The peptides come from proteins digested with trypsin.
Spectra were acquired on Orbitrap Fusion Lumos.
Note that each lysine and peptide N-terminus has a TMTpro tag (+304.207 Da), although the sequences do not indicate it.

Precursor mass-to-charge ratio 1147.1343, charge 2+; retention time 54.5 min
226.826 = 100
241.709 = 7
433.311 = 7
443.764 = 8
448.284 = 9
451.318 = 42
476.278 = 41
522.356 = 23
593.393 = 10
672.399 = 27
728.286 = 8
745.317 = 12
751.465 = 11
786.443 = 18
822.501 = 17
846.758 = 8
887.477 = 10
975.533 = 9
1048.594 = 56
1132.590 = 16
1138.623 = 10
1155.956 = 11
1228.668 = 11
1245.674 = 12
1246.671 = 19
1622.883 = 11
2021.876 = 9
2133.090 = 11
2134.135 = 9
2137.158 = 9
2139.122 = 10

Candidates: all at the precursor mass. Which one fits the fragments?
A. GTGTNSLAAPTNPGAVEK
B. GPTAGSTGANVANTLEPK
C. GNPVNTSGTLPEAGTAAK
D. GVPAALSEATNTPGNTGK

C, i.e. GNPVNTSGTLPEAGTAAK. b and y ion matches: 2 for A, 1 for B, 11 for C and 1 for D.

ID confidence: firm, 99%
Labelled peaks:
mz,ion
433.311,y(1)-H2O
448.284,a(2)
451.318,y(1)
476.278,b(2)
522.356,y(2)
593.393,y(3)
672.399,b(4)
751.465,y(5)
786.443,b(5)
822.501,y(6)
1048.594,y(8)
1132.590,b(9)
1138.623,precursor-NH3++
1245.674,b(10)
1246.671,b(10) M+1